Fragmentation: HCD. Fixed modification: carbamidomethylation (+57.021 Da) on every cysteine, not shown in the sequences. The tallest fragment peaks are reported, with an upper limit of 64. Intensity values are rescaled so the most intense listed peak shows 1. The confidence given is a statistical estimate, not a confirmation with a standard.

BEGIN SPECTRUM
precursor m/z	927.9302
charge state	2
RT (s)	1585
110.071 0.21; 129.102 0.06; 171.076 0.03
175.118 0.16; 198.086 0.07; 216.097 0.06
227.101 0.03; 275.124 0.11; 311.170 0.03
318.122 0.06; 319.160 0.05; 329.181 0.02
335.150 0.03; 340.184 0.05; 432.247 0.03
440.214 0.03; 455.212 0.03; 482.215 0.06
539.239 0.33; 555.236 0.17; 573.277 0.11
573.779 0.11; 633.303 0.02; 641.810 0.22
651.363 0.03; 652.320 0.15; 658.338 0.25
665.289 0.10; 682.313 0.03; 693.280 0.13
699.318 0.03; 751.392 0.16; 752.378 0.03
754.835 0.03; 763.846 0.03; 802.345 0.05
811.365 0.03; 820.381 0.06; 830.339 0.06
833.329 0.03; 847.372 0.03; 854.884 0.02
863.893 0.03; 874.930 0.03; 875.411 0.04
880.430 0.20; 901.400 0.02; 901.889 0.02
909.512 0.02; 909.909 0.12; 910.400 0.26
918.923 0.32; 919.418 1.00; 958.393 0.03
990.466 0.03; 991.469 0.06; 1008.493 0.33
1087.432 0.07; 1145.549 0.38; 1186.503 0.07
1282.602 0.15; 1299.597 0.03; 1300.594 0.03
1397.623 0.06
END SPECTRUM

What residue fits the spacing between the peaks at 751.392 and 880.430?
It works out to 129.038, which fits glutamate (E) (residue mass 129.043).

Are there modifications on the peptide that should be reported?
No, none to report.

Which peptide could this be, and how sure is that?
1. QSIEDHHQEVIGFCR (prob. 0.99)

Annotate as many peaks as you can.
110.071	imm. H
175.118	y1
198.086	b2-18
216.097	b2
275.124	int. HH
311.170	b3-18
318.122	y2-17
329.181	b3
335.150	y2
440.214	b4-18
482.215	y3
539.239	y4
555.236	b5-18
573.277	y9^2
573.779	y9^2 isotope
633.303	y10-17^2
641.810	y10^2
652.320	y5
693.280	b6-17
699.318	y11^2
751.392	y6
754.835	y12-18^2
763.846	y12^2
811.365	y13-18^2
820.381	y13^2
830.339	b7-17
847.372	b7
854.884	y14-18^2
863.893	y14^2
880.430	y7
918.923	precursor-18^2
919.418	precursor-17^2
958.393	b8-17
990.466	y8-18
991.469	y8-17
1008.493	y8
1087.432	b9-17
1145.549	y9
1186.503	b10-17
1282.602	y10
1299.597	b11-17
1300.594	b11-17 isotope
1397.623	y11

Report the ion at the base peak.
At m/z 919.418: precursor-17^2, corresponding to the whole peptide after loss of ammonia.